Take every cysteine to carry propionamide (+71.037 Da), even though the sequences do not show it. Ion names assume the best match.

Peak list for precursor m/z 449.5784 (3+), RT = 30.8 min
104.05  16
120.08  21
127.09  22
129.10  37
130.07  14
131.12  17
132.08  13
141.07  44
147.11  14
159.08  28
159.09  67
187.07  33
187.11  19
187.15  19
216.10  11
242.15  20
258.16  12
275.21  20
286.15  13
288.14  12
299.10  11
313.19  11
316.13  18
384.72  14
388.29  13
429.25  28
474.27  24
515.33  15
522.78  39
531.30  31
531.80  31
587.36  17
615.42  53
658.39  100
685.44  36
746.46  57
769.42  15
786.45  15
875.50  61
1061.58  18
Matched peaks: immonium W (159.09) | y8+ (875.50) | y7+ (746.46) | y6+ (615.42) | y9-NH3++ (522.78) | y1-H2O+ (129.10) | b2+ (187.07) | y9++ isotope (531.80) | y9++ (531.30) | y8-H2O++ (429.25) | a2+ (159.08) | y2+ (275.21) | internal-WE (316.13) | y9+ (1061.58) | immonium M (104.05) | y1+ (147.11) | y3+ (388.29) | internal-WE-CO (288.14)
Possible peptides:
  ADVWEMGGLIKK (0.99)
Modifications: none | Precursor mass error: +5.2 ppm | Matched intensity: 54% | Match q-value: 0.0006

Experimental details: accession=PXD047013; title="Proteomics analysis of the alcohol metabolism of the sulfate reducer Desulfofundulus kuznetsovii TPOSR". Sample origin: Desulfofundulus sp. TPOSR. The sample: strain: TPOSR (DSM 110707); genome: GCF_011393055.1; material: cells; treatment: lactate (20 mM) as electron donor; time: mid-exponential phase. The proteins had been digested by trypsin. Which instrument and fragmentation? Orbitrap Exploris 480 and HCD.